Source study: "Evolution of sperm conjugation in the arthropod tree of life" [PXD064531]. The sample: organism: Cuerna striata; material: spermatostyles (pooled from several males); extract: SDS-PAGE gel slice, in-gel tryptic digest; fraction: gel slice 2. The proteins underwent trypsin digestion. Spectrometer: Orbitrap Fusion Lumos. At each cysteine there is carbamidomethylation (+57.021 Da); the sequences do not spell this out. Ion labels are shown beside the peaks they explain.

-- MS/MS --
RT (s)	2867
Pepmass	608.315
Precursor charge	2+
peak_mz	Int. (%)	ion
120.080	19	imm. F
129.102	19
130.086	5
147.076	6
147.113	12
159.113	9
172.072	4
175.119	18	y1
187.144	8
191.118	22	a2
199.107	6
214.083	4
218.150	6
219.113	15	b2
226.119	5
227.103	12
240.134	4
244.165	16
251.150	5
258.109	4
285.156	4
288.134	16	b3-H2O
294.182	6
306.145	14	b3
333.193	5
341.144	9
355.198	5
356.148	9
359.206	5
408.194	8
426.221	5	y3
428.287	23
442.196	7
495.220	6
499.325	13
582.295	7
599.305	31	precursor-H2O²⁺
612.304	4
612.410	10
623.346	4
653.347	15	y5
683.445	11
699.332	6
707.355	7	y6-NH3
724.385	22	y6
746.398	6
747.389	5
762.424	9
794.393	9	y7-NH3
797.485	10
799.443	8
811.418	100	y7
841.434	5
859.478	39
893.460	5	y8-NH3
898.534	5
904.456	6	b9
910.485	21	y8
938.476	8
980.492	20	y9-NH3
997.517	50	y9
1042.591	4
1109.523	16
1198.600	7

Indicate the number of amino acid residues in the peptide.
11 residues in total.

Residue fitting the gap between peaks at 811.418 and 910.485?
Measured gap 99.067 versus residue mass 99.068: a match to valine (V).

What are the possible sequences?
AFSVSANLNHR
Certainty: confident, 99%
Other contenders: none

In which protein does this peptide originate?
Uncharacterized protein (g.16397, A0A1B6FN05, Cuerna arida), residues 286 to 296.